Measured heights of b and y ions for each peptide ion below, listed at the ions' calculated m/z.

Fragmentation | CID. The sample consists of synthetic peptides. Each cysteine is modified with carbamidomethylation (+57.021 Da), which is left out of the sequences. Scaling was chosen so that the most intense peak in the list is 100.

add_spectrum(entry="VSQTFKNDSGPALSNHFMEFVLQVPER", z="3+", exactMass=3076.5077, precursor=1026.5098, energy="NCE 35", peak_mz=np.array([304.162,314.674,315.166,346.192,401.214,416.214,460.727,494.285,500.283,504.243,532.754,558.806,563.282,581.280,624.326,628.341,673.341,691.377,697.860,716.857,741.425,766.390,773.878,805.420,823.411,840.494,842.408,866.927,915.942,920.447,923.469,958.988,981.462,987.562,1007.479,1036.025,1045.984,1064.501,1079.541,1116.605,1119.518,1137.055,1161.553,1169.052,1194.076,1225.594,1232.591,1247.645,1258.124,1289.623,1331.658,1339.158,1345.675,1382.182,1387.684,1394.714,1432.707,1446.211,1452.205,1489.727,1531.773,1546.750,1645.816,1683.808,1732.848,1845.932,1916.969]), int=np.array([4,1,3,3,58,3,3,1,34,5,3,4,8,4,5,27,12,8,5,12,59,29,11,15,11,45,30,21,51,85,18,33,29,52,34,10,12,10,75,55,25,19,19,44,100,22,19,99,86,29,58,27,14,14,5,71,11,7,21,3,18,18,11,4,8,3,1]), label=["y_2","y_5^2","b_3","b_6^2","y_3","b_4","b_8^2","y_8^2","y_4","b_9^2","b_10^2","y_9^2","b_5","b_11^2","y_10^2","y_5","b_13^2","b_6","y_11^2","b_14^2","y_6","y_12^2","b_15^2","b_7","y_13^2","y_7","b_16^2","y_14^2","b_17^2","b_8","y_15^2","y_16^2","b_18^2","y_8","b_9","y_18^2","b_19^2","b_10","y_19^2","y_9","b_20^2","y_20^2","b_11","b_21^2","y_21^2","b_22^2","b_12","y_10","y_22^2","b_23^2","y_23^2","b_24^2","b_13","y_24^2","b_25^2","y_11","b_14","y_25^2","b_26^2","y_26^2","y_12","b_15","y_13","b_16","y_14","y_15","y_16"])

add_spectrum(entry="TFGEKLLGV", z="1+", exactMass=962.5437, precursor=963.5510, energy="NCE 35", peak_mz=np.array([435.187,529.371,563.282,658.413,676.366,715.435,789.451,846.472]), int=np.array([7,4,10,19,36,10,100,33]), label=["b_4","y_5","b_5","y_6","b_6","y_7","b_7","b_8"])

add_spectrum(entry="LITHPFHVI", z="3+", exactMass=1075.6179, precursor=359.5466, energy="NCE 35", peak_mz=np.array([132.102,227.175,231.170,233.145,306.679,375.208,423.735,425.732,465.282,473.269,482.274,612.350]), int=np.array([2,14,3,4,21,3,11,100,5,14,66,11]), label=["y_1","b_2","y_2","b_4^2","y_5^2","y_6^2","b_7^2","y_7^2","b_4","b_8^2","y_8^2","y_5"])

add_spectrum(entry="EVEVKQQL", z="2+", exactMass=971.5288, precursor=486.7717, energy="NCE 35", peak_mz=np.array([229.118,260.160,357.195,358.161,372.716,388.219,421.224,422.250,457.229,516.314,615.382,713.383,744.425,841.441,843.493]), int=np.array([14,8,4,8,16,8,24,14,6,100,28,4,31,5,2]), label=["b_2","y_2","b_6^2","b_3","y_6^2","y_3","b_7^2","y_7^2","b_4","y_4","y_5","b_6","y_6","b_7","y_7"])

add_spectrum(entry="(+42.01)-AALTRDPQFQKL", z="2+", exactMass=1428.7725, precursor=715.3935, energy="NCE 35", peak_mz=np.array([260.197,298.176,388.255,399.224,521.769,535.324,555.325,623.351,649.846,658.870,670.352,760.435,767.405,875.462,895.463,1031.563,1042.532,1132.611,1170.590]), int=np.array([4,1,2,1,1,5,7,2,1,15,100,68,1,2,21,2,18,3,29]), label=["y_2","b_3","y_3","b_4","b_9^2","y_4","b_5","y_10^2","b_11^2","y_11^2","b_6","y_6","b_7","y_7","b_8","y_8","b_9","y_9","b_10"])

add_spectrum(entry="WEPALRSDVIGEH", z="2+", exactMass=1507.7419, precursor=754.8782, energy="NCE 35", peak_mz=np.array([316.129,342.141,455.225,527.769,554.293,597.303,661.839,669.320,677.344,840.436,912.453,955.463,1025.537,1054.532,1096.575,1167.616,1193.627,1224.637,1353.680]), int=np.array([3,7,7,2,8,100,3,4,3,1,3,12,2,7,1,15,17,3,23]), label=["b_2","y_3","y_4","b_9^2","y_5","b_5","y_12^2","y_6","b_12^2","b_7","y_8","b_8","y_9","b_9","y_10","b_10","y_11","b_11","b_12"])

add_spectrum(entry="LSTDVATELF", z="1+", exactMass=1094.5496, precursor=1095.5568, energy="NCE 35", peak_mz=np.array([417.198,516.266,580.298,587.304,679.366,688.351,794.393,817.394,895.441,930.478]), int=np.array([2,3,4,9,2,6,2,75,10,100]), label=["b_4","b_5","y_5","b_6","y_6","b_7","y_7","b_8","y_8","b_9"])

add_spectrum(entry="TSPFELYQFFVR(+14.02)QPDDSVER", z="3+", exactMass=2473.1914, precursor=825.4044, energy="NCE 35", peak_mz=np.array([490.262,558.276,607.810,675.335,681.344,754.878,765.393,817.369,818.908,900.439,945.427,956.981,1021.503,1095.037,1143.563,1359.662]), int=np.array([7,40,13,7,7,13,20,33,13,53,13,33,27,13,100,7]), label=["y_4","y_9^2","y_10^2","b_6","y_11^2","y_12^2","b_12^2","y_7","y_13^2","y_14^2","y_8","y_15^2","y_16^2","y_17^2","y_18^2","b_11"])

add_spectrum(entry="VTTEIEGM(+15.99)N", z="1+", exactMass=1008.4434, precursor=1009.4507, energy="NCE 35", peak_mz=np.array([337.118,431.214,466.160,544.298,579.244,673.340,708.287,730.362,809.335,877.397,910.382]), int=np.array([3,11,30,16,41,45,9,21,30,100,6]), label=["y_3","b_4","y_4","b_5","y_5","b_6","y_6","b_7","y_7","b_8","y_8"])